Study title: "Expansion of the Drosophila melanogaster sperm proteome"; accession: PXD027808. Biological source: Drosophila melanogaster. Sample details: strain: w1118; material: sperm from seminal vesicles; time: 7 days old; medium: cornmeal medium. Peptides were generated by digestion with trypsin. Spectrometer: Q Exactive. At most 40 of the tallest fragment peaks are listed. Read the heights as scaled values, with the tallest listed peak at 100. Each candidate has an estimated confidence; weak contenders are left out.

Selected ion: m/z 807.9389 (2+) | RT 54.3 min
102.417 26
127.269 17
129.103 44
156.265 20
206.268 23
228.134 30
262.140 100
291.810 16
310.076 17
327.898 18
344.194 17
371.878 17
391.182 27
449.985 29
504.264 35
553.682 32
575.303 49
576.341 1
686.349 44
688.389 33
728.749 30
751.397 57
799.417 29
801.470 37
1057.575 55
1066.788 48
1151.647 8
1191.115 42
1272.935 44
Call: INSDKQQLLALEDK
How sure: 0.99
Alternatives: none in contention
Modified residues: none
Backbone bonds with an ion: 10 of 13
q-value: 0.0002
Protein: Dynein heavy chain at 16F (Dhc16F, Q9VWZ3)
Taxon: Drosophila melanogaster
Stretches of unproven order: S3-K5, D13-K14
Marked peaks: 129.10 = y1-H2O | 228.13 = b2 | 262.14 = y2 | 391.18 = y3 | 504.26 = y4 | 575.30 = y5 | 686.35 = b6 | 688.39 = y6 | 751.40 = y13++ | 799.42 = precursor-NH3++ | 801.47 = y7 | 1057.58 = y9